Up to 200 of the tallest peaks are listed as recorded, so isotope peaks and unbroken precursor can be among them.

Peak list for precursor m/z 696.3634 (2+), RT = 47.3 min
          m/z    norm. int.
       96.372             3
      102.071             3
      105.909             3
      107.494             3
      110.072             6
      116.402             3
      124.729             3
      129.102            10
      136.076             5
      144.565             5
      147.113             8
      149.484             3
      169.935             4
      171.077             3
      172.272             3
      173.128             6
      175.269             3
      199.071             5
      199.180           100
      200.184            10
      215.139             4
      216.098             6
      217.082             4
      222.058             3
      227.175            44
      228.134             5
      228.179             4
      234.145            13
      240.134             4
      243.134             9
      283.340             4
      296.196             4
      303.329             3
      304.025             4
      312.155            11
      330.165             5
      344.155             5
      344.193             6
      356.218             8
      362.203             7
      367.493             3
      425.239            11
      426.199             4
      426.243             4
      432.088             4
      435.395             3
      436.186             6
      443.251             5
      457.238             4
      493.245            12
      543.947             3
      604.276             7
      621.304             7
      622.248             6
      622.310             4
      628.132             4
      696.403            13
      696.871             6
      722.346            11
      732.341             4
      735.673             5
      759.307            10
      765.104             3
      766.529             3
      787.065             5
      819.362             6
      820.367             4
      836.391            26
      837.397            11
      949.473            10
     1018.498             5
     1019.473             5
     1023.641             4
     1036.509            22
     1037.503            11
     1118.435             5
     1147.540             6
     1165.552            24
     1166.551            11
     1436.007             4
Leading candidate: IIESINTQMQSK (confident, 99%)
Modified residues: none
Formula: C58H102N16O21S
Mass error: -0.3 ppm
From protein: Prefoldin subunit 2 (A0A8C4F3T1)
Protein positions: 131-142
Taxon: Dicentrarchus labrax
Measured neutral mass: 1390.712 Da
Order not fixed by the main ion series: none
Identified fragments:
129.10  y1-H2O
147.11  y1
199.07  int. ES-H2O
199.18  a2
200.18  a2 13C
215.14  int. IE-CO
216.10  int. NT
217.08  int. ES
227.18  b2
228.13  int. IN
228.18  b2 13C
234.15  y2
243.13  int. IE
312.16  int. IES-H2O
330.17  int. IES
344.16  int. NTQ
344.19  y3-H2O
356.22  b3
362.20  y3
425.24  b4-H2O
426.24  b4-H2O 13C
443.25  b4
457.24  int. INTQ
493.25  y4
604.28  y5-NH3
621.30  y5
622.31  y5 13C
722.35  y6
819.36  y7-NH3
820.37  y7-NH3 13C
836.39  y7
837.40  y7 13C
949.47  y8
1018.50  y9-H2O
1019.47  y9-NH3
1036.51  y9
1147.54  y10-H2O
1165.55  y10
1166.55  y10 13C

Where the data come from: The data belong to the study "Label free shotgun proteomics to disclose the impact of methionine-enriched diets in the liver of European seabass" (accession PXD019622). Organism(s): Dicentrarchus labrax. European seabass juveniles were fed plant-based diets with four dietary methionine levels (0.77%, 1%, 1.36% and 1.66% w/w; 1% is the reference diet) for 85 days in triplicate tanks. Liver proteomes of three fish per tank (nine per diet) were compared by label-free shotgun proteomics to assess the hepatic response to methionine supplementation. Proteins were subjected to digestion with trypsin. The instrument in this experiment was Q Exactive.